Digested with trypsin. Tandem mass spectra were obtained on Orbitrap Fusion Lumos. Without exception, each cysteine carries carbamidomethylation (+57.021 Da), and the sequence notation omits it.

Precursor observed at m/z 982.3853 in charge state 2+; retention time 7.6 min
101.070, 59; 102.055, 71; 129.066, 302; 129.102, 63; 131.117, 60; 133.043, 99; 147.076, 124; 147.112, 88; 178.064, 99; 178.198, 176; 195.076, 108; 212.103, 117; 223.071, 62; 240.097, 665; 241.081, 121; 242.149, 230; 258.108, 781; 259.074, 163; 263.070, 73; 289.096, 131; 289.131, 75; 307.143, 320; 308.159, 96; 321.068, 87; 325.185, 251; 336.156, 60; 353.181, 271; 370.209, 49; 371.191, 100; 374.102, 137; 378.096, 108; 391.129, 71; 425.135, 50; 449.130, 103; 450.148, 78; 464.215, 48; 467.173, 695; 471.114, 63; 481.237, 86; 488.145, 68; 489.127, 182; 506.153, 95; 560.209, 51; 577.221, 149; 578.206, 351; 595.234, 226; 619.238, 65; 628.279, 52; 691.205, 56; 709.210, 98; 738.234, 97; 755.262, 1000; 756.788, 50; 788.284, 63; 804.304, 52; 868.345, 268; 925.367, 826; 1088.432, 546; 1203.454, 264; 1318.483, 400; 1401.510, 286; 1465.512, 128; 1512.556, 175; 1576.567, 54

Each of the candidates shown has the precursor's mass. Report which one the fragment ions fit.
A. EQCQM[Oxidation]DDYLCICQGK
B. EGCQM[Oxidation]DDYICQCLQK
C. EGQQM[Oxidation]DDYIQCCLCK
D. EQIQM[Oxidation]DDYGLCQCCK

The peptide is EQIQM[Oxidation]DDYGLCQCCK (D). The counts of b and y ions that match are 2 for A, 1 for B, 3 for C and 13 for D.

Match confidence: 99%
Assigned peaks: imm(Q) = 101.070, a1+ = 102.055, y1-H2O+ = 129.102, imm(C(cam)) = 133.043, y1+ = 147.112, b2-H2O+ = 240.097, b2-NH3+ = 241.081, internal QI = 242.149, b2+ = 258.108, internal M[Oxidation]D = 263.070, internal CQ = 289.096, y2-H2O+ = 289.131, y2+ = 307.143, internal CC = 321.068, b3-H2O+ = 353.181, internal QIQ = 370.209, b3+ = 371.191, internal M[Oxidation]DD = 378.096, internal QM[Oxidation]D = 391.129, y3-NH3+ = 450.148, y3+ = 467.173, b4-H2O+ = 481.237, internal QM[Oxidation]DD = 506.153, y4-H2O+ = 577.221, y4-NH3+ = 578.206, y4+ = 595.234, b5-H2O+ = 628.279, y5-NH3+ = 738.234, y5+ = 755.262, y12-H2O++ = 788.284, y6+ = 868.345, y7+ = 925.367, y8+ = 1088.432, y9+ = 1203.454, y10+ = 1318.483, y11+ = 1465.512